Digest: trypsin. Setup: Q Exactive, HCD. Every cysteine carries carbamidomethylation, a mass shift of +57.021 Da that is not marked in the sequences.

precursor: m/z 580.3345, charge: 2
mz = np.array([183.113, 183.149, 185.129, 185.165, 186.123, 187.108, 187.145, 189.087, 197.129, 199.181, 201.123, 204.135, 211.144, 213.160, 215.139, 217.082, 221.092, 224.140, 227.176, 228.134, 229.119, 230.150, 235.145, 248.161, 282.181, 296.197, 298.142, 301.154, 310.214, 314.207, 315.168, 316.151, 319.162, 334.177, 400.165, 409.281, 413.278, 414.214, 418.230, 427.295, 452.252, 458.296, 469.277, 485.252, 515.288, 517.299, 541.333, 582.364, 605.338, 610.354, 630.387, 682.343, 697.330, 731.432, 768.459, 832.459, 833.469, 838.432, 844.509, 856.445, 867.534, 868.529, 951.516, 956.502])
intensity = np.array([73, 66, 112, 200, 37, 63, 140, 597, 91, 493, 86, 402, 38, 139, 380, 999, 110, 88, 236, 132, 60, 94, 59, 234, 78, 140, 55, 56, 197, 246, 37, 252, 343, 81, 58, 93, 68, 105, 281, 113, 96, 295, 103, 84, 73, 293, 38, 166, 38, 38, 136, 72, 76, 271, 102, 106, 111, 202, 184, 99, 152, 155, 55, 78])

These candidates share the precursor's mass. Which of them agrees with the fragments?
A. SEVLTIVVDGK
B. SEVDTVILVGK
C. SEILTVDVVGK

Answer: A

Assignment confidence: near certain, 99%
Matched peaks:
| m/z | ion |
|---|---|
| 217.08 | b2 |
| 189.09 | a2 |
| 204.14 | y2 |
| 319.16 | y3 |
| 517.30 | y5 |
| 418.23 | y4 |
| 731.43 | y7 |
| 316.15 | b3 |
| 314.21 | internal VLT |
| 844.51 | y8 |
| 296.20 | internal VLT-18 |
| 630.39 | y6 |
| 427.30 | internal VLTI |
| 413.28 | internal TIVV |
| 187.11 | y2-17 |
| 301.15 | y3-18 |
| 298.14 | b3-18 |
| 186.12 | y2-18 |